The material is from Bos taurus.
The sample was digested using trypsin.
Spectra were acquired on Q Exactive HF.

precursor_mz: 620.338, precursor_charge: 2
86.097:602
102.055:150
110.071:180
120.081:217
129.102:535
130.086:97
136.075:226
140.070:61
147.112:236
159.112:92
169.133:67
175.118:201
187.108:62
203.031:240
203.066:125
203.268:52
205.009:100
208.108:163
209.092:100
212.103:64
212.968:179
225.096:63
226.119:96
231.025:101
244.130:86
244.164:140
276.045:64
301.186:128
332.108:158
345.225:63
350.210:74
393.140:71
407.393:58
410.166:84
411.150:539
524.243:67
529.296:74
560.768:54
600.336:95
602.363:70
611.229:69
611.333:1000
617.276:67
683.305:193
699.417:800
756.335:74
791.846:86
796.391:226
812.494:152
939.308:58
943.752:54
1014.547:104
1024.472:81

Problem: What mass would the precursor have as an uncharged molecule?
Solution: 1238.661 Da, the result of (m/z minus 1.00728) times 2.

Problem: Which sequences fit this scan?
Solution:
  QPSDLPGTVAVR | almost certain, 99%

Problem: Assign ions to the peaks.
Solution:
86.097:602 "Imm-L/I"
102.055:150 "?"
110.071:180 "?"
120.081:217 "?"
129.102:535 "?"
130.086:97 "?"
136.075:226 "?"
140.070:61 "?"
147.112:236 "?"
159.112:92 "?"
169.133:67 "?"
175.118:201 "y1"
187.108:62 "?"
203.031:240 "?"
203.066:125 "SD internal"
203.268:52 "?"
205.009:100 "?"
208.108:163 "b2-H2O"
209.092:100 "b2-NH3"
212.103:64 "?"
212.968:179 "?"
225.096:63 "?"
226.119:96 "b2"
231.025:101 "?"
244.130:86 "?"
244.164:140 "?"
276.045:64 "?"
301.186:128 "?"
332.108:158 "?"
345.225:63 "y3"
350.210:74 "y7++"
393.140:71 "?"
407.393:58 "?"
410.166:84 "b4-H2O"
411.150:539 "b4-NH3"
524.243:67 "b5-NH3"
529.296:74 "?"
560.768:54 "?"
600.336:95 "?"
602.363:70 "y6"
611.229:69 "?"
611.333:1000 "precursor-H2O++"
617.276:67 "?"
683.305:193 "?"
699.417:800 "y7"
756.335:74 "?"
791.846:86 "?"
796.391:226 "b8"
812.494:152 "y8"
939.308:58 "?"
943.752:54 "?"
1014.547:104 "y10"
1024.472:81 "?"

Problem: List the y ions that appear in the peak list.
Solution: y1, y3, y6, y7, y8 and y10.

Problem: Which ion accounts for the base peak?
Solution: The identity of the m/z 611.333 peak is precursor-H2O++: the whole peptide after loss of water.